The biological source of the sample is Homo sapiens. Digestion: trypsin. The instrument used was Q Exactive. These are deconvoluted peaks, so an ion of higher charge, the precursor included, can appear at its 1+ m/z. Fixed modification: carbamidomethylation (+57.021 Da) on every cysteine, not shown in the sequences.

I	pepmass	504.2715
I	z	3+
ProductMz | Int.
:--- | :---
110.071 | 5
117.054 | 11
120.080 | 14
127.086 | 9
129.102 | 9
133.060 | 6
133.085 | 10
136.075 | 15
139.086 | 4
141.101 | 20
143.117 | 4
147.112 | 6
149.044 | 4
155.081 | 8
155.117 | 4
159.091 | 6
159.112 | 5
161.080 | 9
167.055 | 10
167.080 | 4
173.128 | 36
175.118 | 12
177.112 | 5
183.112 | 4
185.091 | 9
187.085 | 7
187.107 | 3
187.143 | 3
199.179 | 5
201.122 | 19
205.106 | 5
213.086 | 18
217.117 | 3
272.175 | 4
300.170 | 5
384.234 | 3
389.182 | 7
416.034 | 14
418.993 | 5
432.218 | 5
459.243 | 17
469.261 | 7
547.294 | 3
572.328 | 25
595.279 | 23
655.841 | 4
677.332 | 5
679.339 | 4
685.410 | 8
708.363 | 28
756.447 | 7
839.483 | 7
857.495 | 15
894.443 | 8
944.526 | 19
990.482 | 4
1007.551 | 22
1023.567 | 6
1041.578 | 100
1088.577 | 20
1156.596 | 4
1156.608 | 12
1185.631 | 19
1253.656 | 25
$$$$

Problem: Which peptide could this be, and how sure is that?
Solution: LSGPDPSTAILHFR (confidence 0.99)

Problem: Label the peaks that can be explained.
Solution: 110.071 = imm(H); 120.080 = imm(F); 127.086 = internal GP-CO; 155.081 = internal GP; 167.080 = internal PS-H2O; 173.128 = a2; 175.118 = y1; 183.112 = b2-H2O; 185.091 = internal PS; 201.122 = b2; 213.086 = internal PD; 459.243 = y3; 572.328 = y4; 655.841 = y12++; 685.410 = y5; 756.447 = y6; 839.483 = y7-H2O; 857.495 = y7; 944.526 = y8; 1023.567 = y9-H2O; 1041.578 = y9; 1156.608 = y10; 1253.656 = y11

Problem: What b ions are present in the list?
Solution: b2.